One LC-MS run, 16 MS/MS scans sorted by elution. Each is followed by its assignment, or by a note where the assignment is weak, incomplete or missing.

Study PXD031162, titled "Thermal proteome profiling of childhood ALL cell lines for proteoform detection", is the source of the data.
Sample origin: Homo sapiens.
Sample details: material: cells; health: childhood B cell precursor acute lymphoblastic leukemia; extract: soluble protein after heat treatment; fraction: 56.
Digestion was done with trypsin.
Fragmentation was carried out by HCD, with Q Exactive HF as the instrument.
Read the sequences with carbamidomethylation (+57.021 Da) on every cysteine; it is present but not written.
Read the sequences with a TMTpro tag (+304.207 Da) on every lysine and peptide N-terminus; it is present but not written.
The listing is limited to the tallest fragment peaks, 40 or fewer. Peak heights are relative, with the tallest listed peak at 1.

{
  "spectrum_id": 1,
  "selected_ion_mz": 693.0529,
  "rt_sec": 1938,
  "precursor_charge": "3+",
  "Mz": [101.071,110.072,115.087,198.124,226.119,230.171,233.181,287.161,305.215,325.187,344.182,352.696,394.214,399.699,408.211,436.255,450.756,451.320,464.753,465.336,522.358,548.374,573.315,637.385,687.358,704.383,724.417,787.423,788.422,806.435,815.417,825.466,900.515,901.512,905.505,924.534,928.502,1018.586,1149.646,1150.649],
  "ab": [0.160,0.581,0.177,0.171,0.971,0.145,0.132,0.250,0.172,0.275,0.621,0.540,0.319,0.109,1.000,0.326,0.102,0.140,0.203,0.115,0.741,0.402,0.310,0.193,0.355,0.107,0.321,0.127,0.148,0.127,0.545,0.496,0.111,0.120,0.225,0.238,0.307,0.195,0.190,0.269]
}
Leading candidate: unknown
Measured neutral mass: 2076.137 Da

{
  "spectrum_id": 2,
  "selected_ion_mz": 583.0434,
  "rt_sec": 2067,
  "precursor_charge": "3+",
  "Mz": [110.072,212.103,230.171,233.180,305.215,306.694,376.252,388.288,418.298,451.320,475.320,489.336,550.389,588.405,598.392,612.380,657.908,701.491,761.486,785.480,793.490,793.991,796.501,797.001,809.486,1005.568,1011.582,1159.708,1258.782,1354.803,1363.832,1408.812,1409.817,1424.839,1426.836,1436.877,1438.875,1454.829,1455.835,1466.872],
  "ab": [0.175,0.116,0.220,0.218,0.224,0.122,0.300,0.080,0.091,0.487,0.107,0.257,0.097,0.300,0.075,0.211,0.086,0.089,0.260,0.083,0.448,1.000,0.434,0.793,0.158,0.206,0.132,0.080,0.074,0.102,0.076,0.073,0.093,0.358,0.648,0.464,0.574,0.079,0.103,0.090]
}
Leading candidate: AIVIERPNVK
Confidence: 99%
Runners-up: none found
Formula: C67[13C]14H141N17[15N]4O20 | Theoretical neutral mass: 1746.1013 Da | Matched intensity: 23% | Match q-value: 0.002 | Measured neutral mass: 1746.108 Da
Fragment annotation:
- 451.320: y(1)
- 550.389: y(2)
- 761.486: y(4)
- 1159.708: y(7)
- 1258.782: y(8)
- 376.252: b(1)
- 489.336: b(2)
- 588.405: b(3)
- 701.491: b(4)
- 305.215: whole tag

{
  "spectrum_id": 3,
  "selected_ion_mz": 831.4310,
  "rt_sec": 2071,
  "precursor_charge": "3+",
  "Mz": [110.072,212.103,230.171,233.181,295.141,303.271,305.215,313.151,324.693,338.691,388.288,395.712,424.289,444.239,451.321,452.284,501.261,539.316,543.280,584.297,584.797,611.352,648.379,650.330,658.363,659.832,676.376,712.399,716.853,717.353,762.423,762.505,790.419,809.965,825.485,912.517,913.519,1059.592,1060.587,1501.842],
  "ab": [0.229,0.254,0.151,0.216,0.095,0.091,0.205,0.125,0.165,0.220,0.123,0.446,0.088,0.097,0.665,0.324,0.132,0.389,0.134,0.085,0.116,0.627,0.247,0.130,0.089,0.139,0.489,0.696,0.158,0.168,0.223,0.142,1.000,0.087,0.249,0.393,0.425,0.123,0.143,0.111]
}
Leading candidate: FSHNPNTTNNFSLTCK via the M+2 peak
Confidence: 80%
Runners-up: FSHNPNTTN(deam)NFSLTCK via the M+1 peak - 10%
Deamidation and a 13C precursor both add about 1 Da.
Measured neutral mass: 2491.271 Da (M+2 peak)
Fragment annotation (first sequence):
- 451.321: y(1)
- 611.352: y(2)
- 712.399: y(3)
- 825.485: y(4)
- 912.517: y(5)
- 1059.592: y(6)
- 452.284: b(1)
- 539.316: b(2)
- 676.376: b(3)
- 338.691: b(3)++
- 790.419: b(4)
- 395.712: b(4)++
- 444.239: b(5)++
- 501.261: b(6)++
- 658.363: b(3)-H2O
- 650.330: b(9)-H2O++
- 424.289: a(1)
- 648.379: a(3)
- 762.423: a(4)
- 212.103: int NP
- 295.141: int PNT-H2O
- 313.151: int PNT
- 110.072: H immonium
- 305.215: whole tag
- 913.519: y(5) M+1
- 1060.587: y(6) M+1

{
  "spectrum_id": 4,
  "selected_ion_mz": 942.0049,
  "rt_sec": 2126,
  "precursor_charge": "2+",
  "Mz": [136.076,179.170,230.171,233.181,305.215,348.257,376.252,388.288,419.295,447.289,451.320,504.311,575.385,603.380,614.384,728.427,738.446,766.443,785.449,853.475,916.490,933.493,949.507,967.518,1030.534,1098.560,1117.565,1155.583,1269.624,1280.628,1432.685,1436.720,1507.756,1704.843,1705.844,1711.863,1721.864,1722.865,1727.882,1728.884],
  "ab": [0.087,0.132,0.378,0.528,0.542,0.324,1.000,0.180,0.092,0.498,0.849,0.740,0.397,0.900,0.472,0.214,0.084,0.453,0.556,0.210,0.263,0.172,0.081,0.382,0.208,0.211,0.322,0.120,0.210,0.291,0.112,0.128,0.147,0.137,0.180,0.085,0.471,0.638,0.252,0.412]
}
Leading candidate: AAGVYSNMGNYK
Confidence: 99%
Runners-up: none found
Formula: C71[13C]14H133N17[15N]4O24S | Theoretical neutral mass: 1881.9904 Da | Matched intensity: 75% | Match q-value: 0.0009 | Measured neutral mass: 1881.995 Da
Fragment annotation:
- 451.320: y(1)
- 614.384: y(2)
- 728.427: y(3)
- 785.449: y(4)
- 916.490: y(5)
- 1030.534: y(6)
- 1117.565: y(7)
- 1280.628: y(8)
- 1436.720: y(10)
- 1507.756: y(11)
- 376.252: b(1)
- 447.289: b(2)
- 504.311: b(3)
- 603.380: b(4)
- 766.443: b(5)
- 853.475: b(6)
- 967.518: b(7)
- 1098.560: b(8)
- 1155.583: b(9)
- 1269.624: b(10)
- 1432.685: b(11)
- 949.507: b(7)-H2O
- 348.257: a(1)
- 419.295: a(2)
- 575.385: a(4)
- 738.446: a(5)
- 933.493: parent-NH3++
- 136.076: Y immonium
- 305.215: whole tag

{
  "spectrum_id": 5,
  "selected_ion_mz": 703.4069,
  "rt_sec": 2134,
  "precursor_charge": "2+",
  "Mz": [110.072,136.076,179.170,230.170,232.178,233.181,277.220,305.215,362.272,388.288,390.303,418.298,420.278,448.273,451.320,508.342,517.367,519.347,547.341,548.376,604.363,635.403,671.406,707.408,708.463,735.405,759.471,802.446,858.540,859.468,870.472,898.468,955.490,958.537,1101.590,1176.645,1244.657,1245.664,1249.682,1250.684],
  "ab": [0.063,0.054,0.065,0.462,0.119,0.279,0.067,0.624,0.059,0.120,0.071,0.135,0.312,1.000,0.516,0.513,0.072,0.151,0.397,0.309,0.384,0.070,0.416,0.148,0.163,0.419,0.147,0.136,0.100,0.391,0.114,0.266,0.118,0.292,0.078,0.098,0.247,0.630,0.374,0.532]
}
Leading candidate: E(me)VGMYGK
Confidence: 90%
Runners-up: none found
Formula: C51[13C]14H106N10[15N]4O17S | Theoretical neutral mass: 1404.7932 Da | Matched intensity: 59% | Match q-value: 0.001 | Measured neutral mass: 1404.799 Da
Fragment annotation:
- 451.320: y(1)
- 508.342: y(2)
- 671.406: y(3)
- 802.446: y(4)
- 859.468: y(5)
- 958.537: y(6)
- 448.273: b(1)
- 547.341: b(2)
- 604.363: b(3)
- 735.405: b(4)
- 898.468: b(5)
- 955.490: b(6)
- 420.278: a(1)
- 519.347: a(2)
- 707.408: a(4)
- 870.472: a(5)
- 136.076: Y immonium
- 305.215: whole tag

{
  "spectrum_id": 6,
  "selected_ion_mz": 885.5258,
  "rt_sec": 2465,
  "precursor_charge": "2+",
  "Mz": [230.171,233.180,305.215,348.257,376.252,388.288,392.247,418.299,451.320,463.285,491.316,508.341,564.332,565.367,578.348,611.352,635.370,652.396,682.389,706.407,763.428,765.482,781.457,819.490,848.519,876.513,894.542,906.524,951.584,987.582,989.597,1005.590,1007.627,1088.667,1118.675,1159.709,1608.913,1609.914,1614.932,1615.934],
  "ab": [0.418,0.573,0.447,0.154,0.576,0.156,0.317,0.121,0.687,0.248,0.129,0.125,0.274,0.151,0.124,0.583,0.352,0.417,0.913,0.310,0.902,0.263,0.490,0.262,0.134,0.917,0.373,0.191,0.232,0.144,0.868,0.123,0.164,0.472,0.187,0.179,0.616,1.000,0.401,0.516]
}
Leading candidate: ASTAQLLVACK
Confidence: 99%
Runners-up: none found
Formula: C65[13C]14H138N16[15N]4O22S | Theoretical neutral mass: 1769.0366 Da | Matched intensity: 56% | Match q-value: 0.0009 | Measured neutral mass: 1769.037 Da
Fragment annotation:
- 451.320: y(1)
- 611.352: y(2)
- 682.389: y(3)
- 781.457: y(4)
- 894.542: y(5)
- 1007.627: y(6)
- 376.252: b(1)
- 463.285: b(2)
- 564.332: b(3)
- 635.370: b(4)
- 763.428: b(5)
- 876.513: b(6)
- 989.597: b(7)
- 1088.667: b(8)
- 1159.709: b(9)
- 348.257: a(1)
- 848.519: a(6)
- 305.215: whole tag

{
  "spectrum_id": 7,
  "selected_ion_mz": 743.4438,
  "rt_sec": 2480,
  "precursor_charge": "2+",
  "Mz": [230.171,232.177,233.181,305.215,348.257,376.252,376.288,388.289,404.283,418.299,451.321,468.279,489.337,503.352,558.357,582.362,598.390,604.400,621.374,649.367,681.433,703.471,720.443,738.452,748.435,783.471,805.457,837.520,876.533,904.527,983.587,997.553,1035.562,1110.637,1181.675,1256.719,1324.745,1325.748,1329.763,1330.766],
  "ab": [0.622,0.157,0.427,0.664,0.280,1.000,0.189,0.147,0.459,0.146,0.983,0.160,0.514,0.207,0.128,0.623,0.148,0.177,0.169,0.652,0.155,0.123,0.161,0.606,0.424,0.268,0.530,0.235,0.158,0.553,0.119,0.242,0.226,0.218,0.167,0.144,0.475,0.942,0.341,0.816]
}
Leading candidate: ALCVGVMK
Confidence: 99%
Runners-up: none found
Formula: C53[13C]14H118N12[15N]4O16S2 | Theoretical neutral mass: 1484.8704 Da | Matched intensity: 57% | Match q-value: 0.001 | Measured neutral mass: 1484.873 Da
Fragment annotation:
- 451.321: y(1)
- 582.362: y(2)
- 681.433: y(3)
- 738.452: y(4)
- 837.520: y(5)
- 997.553: y(6)
- 1110.637: y(7)
- 376.252: b(1)
- 489.337: b(2)
- 649.367: b(3)
- 748.435: b(4)
- 805.457: b(5)
- 904.527: b(6)
- 1035.562: b(7)
- 720.443: y(4)-H2O
- 348.257: a(1)
- 621.374: a(3)
- 876.533: a(6)
- 305.215: whole tag

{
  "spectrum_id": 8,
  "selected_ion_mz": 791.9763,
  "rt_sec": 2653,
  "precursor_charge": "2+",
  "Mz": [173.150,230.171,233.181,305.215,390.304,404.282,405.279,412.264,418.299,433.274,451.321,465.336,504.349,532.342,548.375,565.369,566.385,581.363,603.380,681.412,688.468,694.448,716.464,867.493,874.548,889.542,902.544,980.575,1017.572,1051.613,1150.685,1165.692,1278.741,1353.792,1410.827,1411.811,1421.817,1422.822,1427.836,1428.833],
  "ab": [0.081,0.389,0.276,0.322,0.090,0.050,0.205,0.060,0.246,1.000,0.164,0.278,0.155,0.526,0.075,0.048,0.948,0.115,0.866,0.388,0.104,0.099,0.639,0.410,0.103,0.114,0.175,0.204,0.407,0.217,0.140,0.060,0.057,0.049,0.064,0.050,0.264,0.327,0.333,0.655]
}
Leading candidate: no reliable match
Measured neutral mass: 1581.938 Da

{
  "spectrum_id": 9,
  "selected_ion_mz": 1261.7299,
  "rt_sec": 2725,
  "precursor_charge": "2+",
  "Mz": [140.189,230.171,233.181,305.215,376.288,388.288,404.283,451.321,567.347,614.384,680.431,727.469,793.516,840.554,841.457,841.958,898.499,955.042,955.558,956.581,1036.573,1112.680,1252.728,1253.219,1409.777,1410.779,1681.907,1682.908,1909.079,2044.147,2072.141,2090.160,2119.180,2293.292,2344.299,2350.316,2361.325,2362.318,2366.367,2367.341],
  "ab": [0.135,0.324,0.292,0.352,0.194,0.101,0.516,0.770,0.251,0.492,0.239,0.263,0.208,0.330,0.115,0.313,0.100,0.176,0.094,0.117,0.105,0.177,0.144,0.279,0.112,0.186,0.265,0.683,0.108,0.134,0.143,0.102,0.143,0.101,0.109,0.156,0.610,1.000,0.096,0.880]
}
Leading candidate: VYLLYRPGHYDILYK via the M+1 peak
Confidence: 99%
Runners-up: none found
Formula: C110[13C]14H187N23[15N]4O28 | Theoretical neutral mass: 2520.4390 Da | Matched intensity: 51% | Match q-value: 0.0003 | Measured neutral mass: 2521.445 Da (M+1 peak)
Fragment annotation:
- 451.321: y(1)
- 614.384: y(2)
- 727.469: y(3)
- 840.554: y(4)
- 1409.777: y(9)
- 404.283: b(1)
- 567.347: b(2)
- 680.431: b(3)
- 793.516: b(4)
- 956.581: b(5)
- 1112.680: b(6)
- 1681.907: b(11)
- 841.457: b(11)++
- 376.288: a(1)
- 305.215: whole tag
- 841.958: b(11)++ M+1
- 1410.779: y(9) M+1
- 1682.908: b(11) M+1

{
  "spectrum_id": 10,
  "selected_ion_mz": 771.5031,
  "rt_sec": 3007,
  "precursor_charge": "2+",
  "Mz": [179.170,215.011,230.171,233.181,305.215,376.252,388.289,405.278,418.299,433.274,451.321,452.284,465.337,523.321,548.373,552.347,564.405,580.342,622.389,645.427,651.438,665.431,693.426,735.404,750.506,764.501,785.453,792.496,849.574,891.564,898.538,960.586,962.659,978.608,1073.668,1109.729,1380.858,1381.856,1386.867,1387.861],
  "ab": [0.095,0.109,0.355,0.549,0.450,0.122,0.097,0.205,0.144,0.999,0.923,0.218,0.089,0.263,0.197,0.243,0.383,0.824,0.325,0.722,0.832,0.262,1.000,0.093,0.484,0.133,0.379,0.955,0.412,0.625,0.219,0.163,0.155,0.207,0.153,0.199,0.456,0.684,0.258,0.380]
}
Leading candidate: QFIVVSLK
Confidence: 99%
Runners-up: none found
Formula: C61[13C]14H126N12[15N]4O17 | Theoretical neutral mass: 1540.9838 Da | Matched intensity: 61% | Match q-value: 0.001 | Measured neutral mass: 1540.992 Da
Fragment annotation:
- 451.321: y(1)
- 564.405: y(2)
- 651.438: y(3)
- 750.506: y(4)
- 849.574: y(5)
- 962.659: y(6)
- 1109.729: y(7)
- 433.274: b(1)
- 580.342: b(2)
- 693.426: b(3)
- 792.496: b(4)
- 891.564: b(5)
- 960.586: b(6)-H2O
- 1073.668: b(7)-H2O
- 405.278: a(1)
- 552.347: a(2)
- 665.431: a(3)
- 764.501: a(4)
- 305.215: whole tag

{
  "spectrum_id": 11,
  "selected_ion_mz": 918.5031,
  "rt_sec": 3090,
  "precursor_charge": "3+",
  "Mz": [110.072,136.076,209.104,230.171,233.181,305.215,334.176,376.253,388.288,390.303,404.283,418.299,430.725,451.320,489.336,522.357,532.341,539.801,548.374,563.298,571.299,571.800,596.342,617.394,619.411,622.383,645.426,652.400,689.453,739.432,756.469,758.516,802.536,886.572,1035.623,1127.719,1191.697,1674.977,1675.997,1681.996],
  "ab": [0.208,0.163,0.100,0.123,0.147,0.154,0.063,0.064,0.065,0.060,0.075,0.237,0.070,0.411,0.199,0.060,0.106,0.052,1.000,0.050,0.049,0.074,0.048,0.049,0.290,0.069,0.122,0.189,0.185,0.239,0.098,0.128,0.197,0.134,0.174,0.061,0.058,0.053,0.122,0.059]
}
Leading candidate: LAYSPTM(ox)GLYLGIYMHAPK via the M+3 peak
Confidence: 45%
Runners-up: LAYSPTMGLYLGIYM(ox)HAPK via the M+3 peak - 45%
These differ only in where the modification sits.
Measured neutral mass: 2752.487 Da (M+3 peak)
Fragment annotation (first sequence):
- 451.320: y(1)
- 548.374: y(2)
- 619.411: y(3)
- 756.469: y(4)
- 418.299: b(1)
- 489.336: b(2)
- 652.400: b(3)
- 739.432: b(4)
- 390.303: a(1)
- 209.104: int HA
- 334.176: int GLY
- 110.072: H immonium
- 136.076: Y immonium
- 305.215: whole tag

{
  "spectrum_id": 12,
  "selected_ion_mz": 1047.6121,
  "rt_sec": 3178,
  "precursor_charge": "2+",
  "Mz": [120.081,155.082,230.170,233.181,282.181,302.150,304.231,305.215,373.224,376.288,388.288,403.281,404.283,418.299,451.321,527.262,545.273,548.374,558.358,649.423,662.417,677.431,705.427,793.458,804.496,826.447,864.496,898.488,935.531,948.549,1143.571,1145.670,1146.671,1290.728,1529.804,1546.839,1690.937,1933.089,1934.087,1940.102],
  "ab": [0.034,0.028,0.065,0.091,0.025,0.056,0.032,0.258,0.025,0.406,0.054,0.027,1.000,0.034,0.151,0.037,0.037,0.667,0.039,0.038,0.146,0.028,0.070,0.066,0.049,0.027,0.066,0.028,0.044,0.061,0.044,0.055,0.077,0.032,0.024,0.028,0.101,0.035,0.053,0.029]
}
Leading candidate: VPGFVGSPLAAMNPK via the M+1 peak
Confidence: 99%
Runners-up: none found
Formula: C84[13C]14H159N19[15N]4O24S | Theoretical neutral mass: 2092.2000 Da | Matched intensity: 81% | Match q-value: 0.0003 | Measured neutral mass: 2093.210 Da (M+1 peak)
Fragment annotation:
- 451.321: y(1)
- 548.374: y(2)
- 662.417: y(3)
- 793.458: y(4)
- 864.496: y(5)
- 935.531: y(6)
- 1145.670: y(8)
- 404.283: b(1)
- 558.358: b(3)
- 705.427: b(4)
- 804.496: b(5)
- 948.549: b(7)
- 376.288: a(1)
- 677.431: a(4)
- 155.082: int PG
- 282.181: int PLA
- 302.150: int PGF
- 545.273: int PGFVGS
- 120.081: F immonium
- 305.215: whole tag
- 1146.671: y(8) M+1

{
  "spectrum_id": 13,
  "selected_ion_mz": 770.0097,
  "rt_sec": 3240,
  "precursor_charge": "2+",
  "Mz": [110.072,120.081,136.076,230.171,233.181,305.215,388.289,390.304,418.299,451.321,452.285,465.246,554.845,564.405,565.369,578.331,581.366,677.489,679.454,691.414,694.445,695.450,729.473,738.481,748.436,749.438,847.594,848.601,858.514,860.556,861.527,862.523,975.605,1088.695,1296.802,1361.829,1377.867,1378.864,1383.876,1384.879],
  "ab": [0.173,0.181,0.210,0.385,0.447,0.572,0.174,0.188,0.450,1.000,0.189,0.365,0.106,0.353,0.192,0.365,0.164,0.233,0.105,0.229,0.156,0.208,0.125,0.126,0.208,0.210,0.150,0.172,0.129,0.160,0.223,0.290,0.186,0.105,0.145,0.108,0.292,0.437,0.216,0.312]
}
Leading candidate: CLIGIIIK via the M+1 peak
Confidence: 99%
Runners-up: none found
Formula: C59[13C]14H130N12[15N]4O16S | Theoretical neutral mass: 1536.9923 Da | Matched intensity: 44% | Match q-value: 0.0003 | Measured neutral mass: 1538.005 Da (M+1 peak)
Fragment annotation:
- 451.321: y(1)
- 564.405: y(2)
- 677.489: y(3)
- 847.594: y(5)
- 465.246: b(1)
- 578.331: b(2)
- 691.414: b(3)
- 748.436: b(4)
- 861.527: b(5)
- 305.215: whole tag
- 749.438: b(4) M+1
- 848.601: y(5) M+1
- 862.523: b(5) M+1

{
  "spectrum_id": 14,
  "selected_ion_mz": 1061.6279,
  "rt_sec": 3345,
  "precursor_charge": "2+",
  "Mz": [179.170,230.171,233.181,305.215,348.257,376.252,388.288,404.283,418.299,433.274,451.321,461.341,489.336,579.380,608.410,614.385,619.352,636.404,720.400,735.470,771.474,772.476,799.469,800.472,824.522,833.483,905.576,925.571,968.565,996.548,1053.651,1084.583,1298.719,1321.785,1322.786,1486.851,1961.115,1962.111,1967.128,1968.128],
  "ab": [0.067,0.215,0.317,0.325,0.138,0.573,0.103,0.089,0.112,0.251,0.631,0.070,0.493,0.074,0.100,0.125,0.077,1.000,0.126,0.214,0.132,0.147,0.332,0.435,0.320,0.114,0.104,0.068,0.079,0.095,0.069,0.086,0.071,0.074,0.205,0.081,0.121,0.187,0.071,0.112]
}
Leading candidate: QWTLYSLTPLYK via the M+1 peak
Confidence: 90%
Runners-up: none found
Formula: C90[13C]14H159N17[15N]4O25 | Theoretical neutral mass: 2120.2167 Da | Matched intensity: 27% | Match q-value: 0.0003 | Measured neutral mass: 2121.241 Da (M+1 peak)
Fragment annotation:
- 451.321: y(1)
- 614.385: y(2)
- 824.522: y(4)
- 925.571: y(5)
- 433.274: b(1)
- 619.352: b(2)
- 720.400: b(3)
- 833.483: b(4)
- 996.548: b(5)
- 305.215: whole tag

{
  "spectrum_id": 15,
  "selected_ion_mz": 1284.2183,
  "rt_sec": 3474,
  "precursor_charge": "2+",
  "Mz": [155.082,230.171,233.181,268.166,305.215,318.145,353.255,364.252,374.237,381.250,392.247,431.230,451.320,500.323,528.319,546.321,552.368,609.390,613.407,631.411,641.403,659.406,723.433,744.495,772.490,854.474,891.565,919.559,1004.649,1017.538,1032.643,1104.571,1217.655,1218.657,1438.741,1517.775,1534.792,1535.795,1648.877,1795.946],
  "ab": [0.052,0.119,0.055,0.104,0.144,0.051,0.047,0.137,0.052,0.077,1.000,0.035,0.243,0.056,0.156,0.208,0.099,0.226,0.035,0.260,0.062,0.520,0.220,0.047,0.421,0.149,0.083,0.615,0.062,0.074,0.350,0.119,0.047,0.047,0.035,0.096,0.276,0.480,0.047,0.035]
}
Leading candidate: SPGIIFIPGYLSYMNGTK via the M+1 peak
Confidence: 99%
Runners-up: none found
Formula: C108[13C]14H190N22[15N]4O31S | Theoretical neutral mass: 2565.4162 Da | Matched intensity: 93% | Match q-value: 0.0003 | Measured neutral mass: 2566.422 Da (M+1 peak)
Fragment annotation:
- 451.320: y(1)
- 552.368: y(2)
- 609.390: y(3)
- 723.433: y(4)
- 854.474: y(5)
- 1017.538: y(6)
- 1104.571: y(7)
- 1217.655: y(8)
- 1534.792: y(11)
- 392.247: b(1)
- 546.321: b(3)
- 659.406: b(4)
- 772.490: b(5)
- 919.559: b(6)
- 1032.643: b(7)
- 1517.775: y(11)-NH3
- 364.252: a(1)
- 631.411: a(4)
- 744.495: a(5)
- 891.565: a(6)
- 1004.649: a(7)
- 155.082: int PG
- 268.166: int PGI
- 318.145: int PGY
- 381.250: int PGII
- 431.230: int IPGY
- 528.319: int PGIIF
- 641.403: int PGIIFI
- 305.215: whole tag
- 1218.657: y(8) M+1
- 1535.795: y(11) M+1

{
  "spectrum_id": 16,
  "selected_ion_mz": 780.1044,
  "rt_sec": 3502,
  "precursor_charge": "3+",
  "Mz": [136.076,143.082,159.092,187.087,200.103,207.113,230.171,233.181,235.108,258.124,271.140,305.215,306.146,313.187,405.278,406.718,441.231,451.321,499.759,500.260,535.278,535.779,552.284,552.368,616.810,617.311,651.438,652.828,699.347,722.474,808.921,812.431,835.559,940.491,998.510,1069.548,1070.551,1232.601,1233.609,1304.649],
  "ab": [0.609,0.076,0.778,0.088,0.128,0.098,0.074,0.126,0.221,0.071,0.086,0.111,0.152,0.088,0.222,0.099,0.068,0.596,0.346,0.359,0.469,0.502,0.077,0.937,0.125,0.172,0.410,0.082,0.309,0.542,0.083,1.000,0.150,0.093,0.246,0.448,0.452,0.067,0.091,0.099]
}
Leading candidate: CSFLWAYAAQLAVTK via the M+1 peak
Confidence: 99%
Runners-up: none found
Formula: C97[13C]14H171N21[15N]4O27S | Theoretical neutral mass: 2336.2848 Da | Matched intensity: 72% | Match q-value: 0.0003 | Measured neutral mass: 2337.291 Da (M+1 peak)
Fragment annotation:
- 451.321: y(1)
- 552.368: y(2)
- 651.438: y(3)
- 722.474: y(4)
- 835.559: y(5)
- 552.284: b(2)
- 699.347: b(3)
- 812.431: b(4)
- 998.510: b(5)
- 1069.548: b(6)
- 1232.601: b(7)
- 143.082: int AA
- 200.103: int AQ
- 207.113: int SF-CO
- 235.108: int SF
- 258.124: int WA
- 271.140: int AAQ
- 306.146: int AYA
- 313.187: int AQL
- 136.076: Y immonium
- 159.092: W immonium
- 305.215: whole tag
- 1070.551: b(6) M+1
- 1233.609: b(7) M+1